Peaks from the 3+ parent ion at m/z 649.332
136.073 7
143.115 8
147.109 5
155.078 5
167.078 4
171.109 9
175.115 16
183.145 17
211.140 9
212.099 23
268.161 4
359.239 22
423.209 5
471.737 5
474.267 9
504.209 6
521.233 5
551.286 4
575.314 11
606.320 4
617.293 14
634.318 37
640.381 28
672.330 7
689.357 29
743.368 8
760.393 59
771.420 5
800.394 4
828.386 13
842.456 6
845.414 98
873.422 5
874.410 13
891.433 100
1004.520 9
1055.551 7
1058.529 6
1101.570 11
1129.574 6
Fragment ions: y3+ at 359.24, y4+ at 474.27, y5+ at 575.31, y6+ at 689.36, y7+ at 760.39, y8+ at 891.43, y9+ at 1004.52, y10+ at 1101.57, y10++ at 551.29, b4+ at 521.23, b5+ at 634.32, b7+ at 845.41, b7++ at 423.21, b8++ at 471.74, b9+ at 1055.55, y6-NH3+ at 672.33, y7-NH3+ at 743.37, y8-H2O+ at 873.42, y8-NH3+ at 874.41, b4-NH3+ at 504.21, b5-NH3+ at 617.29, b7-NH3+ at 828.39, a5+ at 606.32
Candidate: KDYNLPNPLMANTDLAR
Confidence: 99%
Modified residues: none; Elemental formula: C84H136N24O27S; Bond coverage: 10 of 16; Organism: Aedes aegypti; Measured neutral mass: 1944.974 Da; Order not shown by the fragments: K1-N4, P6-N7, L15-R17

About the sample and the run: Organisms in this study: Aedes aegypti and Dengue virus. Protease: trypsin.